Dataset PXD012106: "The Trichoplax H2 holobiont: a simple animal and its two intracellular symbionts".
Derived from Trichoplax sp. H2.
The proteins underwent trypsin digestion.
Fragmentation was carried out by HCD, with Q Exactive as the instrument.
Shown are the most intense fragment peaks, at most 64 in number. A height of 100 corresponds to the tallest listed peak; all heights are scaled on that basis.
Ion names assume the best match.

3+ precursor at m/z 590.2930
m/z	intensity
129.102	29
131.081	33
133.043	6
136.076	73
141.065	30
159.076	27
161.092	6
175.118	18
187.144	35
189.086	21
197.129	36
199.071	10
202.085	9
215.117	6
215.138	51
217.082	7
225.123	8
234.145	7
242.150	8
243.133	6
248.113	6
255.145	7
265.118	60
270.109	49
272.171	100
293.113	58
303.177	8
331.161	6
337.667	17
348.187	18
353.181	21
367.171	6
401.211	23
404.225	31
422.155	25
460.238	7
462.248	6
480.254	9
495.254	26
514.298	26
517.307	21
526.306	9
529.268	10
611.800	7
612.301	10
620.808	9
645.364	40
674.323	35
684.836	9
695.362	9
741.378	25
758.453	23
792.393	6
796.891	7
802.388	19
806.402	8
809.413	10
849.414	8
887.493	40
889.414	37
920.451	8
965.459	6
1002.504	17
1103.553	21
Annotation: [(131.081, "a2"), (133.043, "immonium C(cam)"), (141.065, "b2-18"), (159.076, "b2"), (175.118, "y1"), (187.144, "internal TL-28"), (189.086, "internal SE-28"), (197.129, "internal TL-18"), (199.071, "internal SE-18"), (215.138, "internal TL"), (217.082, "internal SE"), (225.123, "internal EI-18"), (242.150, "internal IGA"), (243.133, "internal EI"), (255.145, "y2-17"), (270.109, "b3-18"), (272.171, "y2"), (337.667, "y5^2+"), (367.171, "internal GAHT"), (401.211, "y3"), (514.298, "y4"), (529.268, "b6"), (611.800, "y11-18^2+"), (612.301, "y11-17^2+"), (620.808, "y11^2+"), (674.323, "y5"), (684.836, "b14^2+"), (741.378, "y14^2+"), (796.891, "y15-18^2+"), (802.388, "y7"), (849.414, "y16^2+"), (889.414, "y8"), (1002.504, "y9"), (1103.553, "y10")]
Peptide: ASEIGAHTLSGAC[Carbamidomethyl]LEPR
Assignment confidence: 99%
Mods: carbamidomethylation on C13 | Molecular formula: C73H121N23O26S | Calculated mass: 1767.8574 Da | Error: -0.1 ppm | Explained intensity: 55% | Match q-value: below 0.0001 | Observed mass: 1767.857 Da | Order not shown by the fragments: I4-A6, G11-A12
Looks chimeric with: YEELQITAGR/2 at m/z 590.30, with b2 293.113, y3 303.177, y4 404.225, b3 422.155, y5 517.307, y6 645.364, y7 758.453, y8 887.493